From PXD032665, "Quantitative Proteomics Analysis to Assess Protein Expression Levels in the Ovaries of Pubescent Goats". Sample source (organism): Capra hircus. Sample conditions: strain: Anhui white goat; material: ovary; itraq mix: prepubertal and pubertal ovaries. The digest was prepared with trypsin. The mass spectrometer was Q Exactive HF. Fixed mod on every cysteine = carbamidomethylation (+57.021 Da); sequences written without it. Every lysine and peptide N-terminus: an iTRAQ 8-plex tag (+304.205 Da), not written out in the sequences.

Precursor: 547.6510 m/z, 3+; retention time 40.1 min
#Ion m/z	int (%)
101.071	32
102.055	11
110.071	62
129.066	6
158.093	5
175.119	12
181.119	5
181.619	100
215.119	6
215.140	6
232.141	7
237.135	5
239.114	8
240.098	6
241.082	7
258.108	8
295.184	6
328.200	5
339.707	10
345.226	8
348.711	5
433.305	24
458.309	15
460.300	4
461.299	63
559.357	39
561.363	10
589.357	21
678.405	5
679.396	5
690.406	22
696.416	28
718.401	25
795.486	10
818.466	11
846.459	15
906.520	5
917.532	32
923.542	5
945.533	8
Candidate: no reliable match
Measured neutral mass: 1639.931 Da